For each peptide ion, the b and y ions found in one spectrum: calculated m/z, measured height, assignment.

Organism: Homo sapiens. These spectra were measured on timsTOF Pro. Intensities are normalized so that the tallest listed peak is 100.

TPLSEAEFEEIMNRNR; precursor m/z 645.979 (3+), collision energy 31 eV
<pre>
312.192 / 71 [b3]
402.219 / 64 [y6²⁺]
466.740 / 83 [y7²⁺]
528.266 / 65 [b5]
604.796 / 69 [y9²⁺]
669.317 / 100 [y10²⁺]
690.346 / 35 [y5]
704.836 / 85 [y11²⁺]
769.357 / 52 [y12²⁺]
803.430 / 34 [y6]
812.873 / 59 [y13²⁺]
869.415 / 74 [y14²⁺]
1208.584 / 17 [y9]
</pre>

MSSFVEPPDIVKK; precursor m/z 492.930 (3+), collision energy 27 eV
<pre>
306.112 / 33 [b3]
350.224 / 33 [y6²⁺]
398.750 / 48 [y7²⁺]
453.180 / 25 [b4]
487.360 / 59 [y4]
552.249 / 36 [b5]
602.387 / 47 [y5]
629.856 / 38 [y11²⁺]
681.291 / 59 [b6]
699.440 / 43 [y6]
796.493 / 100 [y7]
925.535 / 15 [y8]
1024.604 / 21 [y9]
</pre>

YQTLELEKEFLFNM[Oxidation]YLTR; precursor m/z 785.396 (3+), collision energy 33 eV
<pre>
276.167 / 82 [y2]
292.129 / 75 [b2]
389.251 / 24 [y3]
393.177 / 84 [b3]
480.734 / 100 [y7²⁺]
506.261 / 58 [b4]
537.276 / 99 [y8²⁺]
552.314 / 60 [y4]
699.349 / 41 [y5]
813.392 / 55 [y6]
960.461 / 84 [y7]
1032.030 / 80 [y16²⁺]
1040.011 / 62 [b16²⁺]
1073.545 / 11 [y8]
1281.636 / 24 [b10]
</pre>